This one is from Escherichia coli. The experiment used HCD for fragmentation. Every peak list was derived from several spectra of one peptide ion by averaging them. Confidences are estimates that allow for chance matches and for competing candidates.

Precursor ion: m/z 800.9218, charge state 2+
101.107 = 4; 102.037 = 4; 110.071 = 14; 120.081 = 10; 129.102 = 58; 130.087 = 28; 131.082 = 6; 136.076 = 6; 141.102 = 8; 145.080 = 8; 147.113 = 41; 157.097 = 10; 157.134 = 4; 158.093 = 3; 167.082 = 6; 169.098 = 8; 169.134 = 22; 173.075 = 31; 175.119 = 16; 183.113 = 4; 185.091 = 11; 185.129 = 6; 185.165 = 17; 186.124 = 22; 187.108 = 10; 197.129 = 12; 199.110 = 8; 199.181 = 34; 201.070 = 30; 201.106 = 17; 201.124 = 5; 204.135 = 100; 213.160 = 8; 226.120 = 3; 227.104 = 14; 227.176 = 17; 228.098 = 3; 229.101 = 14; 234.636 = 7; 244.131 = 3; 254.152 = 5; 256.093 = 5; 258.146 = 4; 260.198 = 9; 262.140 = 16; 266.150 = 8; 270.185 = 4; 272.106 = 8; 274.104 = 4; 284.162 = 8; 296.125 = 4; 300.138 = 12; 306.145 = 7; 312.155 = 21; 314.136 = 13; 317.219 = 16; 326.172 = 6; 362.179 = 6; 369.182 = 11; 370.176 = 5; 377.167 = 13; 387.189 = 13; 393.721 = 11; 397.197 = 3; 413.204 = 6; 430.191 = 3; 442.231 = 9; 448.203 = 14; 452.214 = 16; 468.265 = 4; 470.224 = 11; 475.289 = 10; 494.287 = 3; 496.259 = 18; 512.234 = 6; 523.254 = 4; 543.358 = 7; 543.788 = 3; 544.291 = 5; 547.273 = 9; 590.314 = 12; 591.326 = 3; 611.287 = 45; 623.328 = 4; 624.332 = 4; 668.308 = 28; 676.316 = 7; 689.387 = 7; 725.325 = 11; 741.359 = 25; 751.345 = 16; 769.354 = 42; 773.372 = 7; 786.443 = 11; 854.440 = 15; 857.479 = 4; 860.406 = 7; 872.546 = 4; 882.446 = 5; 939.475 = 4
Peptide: PTGNKM(ox)VAPVDGTIGK
Posterior probability: 0.99
Monoisotopic mass: 1599.8290 Da | Intensity explained: 34% | Bond coverage: 10 of 15 | Source protein: PTS system glucose-specific EIIA component (crr, P69783) | Residues: 55-70 | Species: Escherichia coli | Residues the ladder does not order: P1-T2, G3-N4, K5-V7, G12-T13
Fragment matches: imm(K) = 101.107; y1-H2O = 129.102; y1-NH3 = 130.087; y1 = 147.113; y2-H2O = 186.124; y2-NH3 = 187.108; b2 = 199.110; y2 = 204.135; internal DGT-H2O = 256.093; internal DGT = 274.104; internal PVD = 312.155; y3 = 317.219; internal PVDG = 369.182; b4 = 370.176; internal DGTI = 387.189; y8++ = 393.721; internal PVDGT = 470.224; y5 = 475.289; y11-NH3++ = 543.788; y6 = 590.314; y6 isotope = 591.326; y7 = 689.387; y8 = 786.443; y9 = 857.479